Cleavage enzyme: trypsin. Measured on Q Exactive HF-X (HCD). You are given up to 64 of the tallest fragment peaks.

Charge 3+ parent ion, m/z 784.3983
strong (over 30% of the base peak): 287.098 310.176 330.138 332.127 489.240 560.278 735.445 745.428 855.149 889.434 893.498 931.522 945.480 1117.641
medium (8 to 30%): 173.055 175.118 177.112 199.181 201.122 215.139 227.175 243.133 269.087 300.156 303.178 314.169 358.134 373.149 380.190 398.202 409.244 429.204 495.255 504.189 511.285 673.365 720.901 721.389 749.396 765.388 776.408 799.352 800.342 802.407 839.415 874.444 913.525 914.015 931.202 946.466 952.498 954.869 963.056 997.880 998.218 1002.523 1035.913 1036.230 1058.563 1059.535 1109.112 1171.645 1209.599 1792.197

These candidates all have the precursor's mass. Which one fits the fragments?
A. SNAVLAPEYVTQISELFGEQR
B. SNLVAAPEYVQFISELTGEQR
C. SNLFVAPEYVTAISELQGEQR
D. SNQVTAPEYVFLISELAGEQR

D fits best.

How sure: very high
Explained peaks: 175.12: y1 +R, 303.18: y2 +Q, 489.24: y4 +GE, 560.28: y5 +A, 673.37: y6 +L, 802.41: y7 +E, 889.43: y8 +S, 1002.52: y9 +I, 330.14: b3 +SNQ, 429.20: b4 +V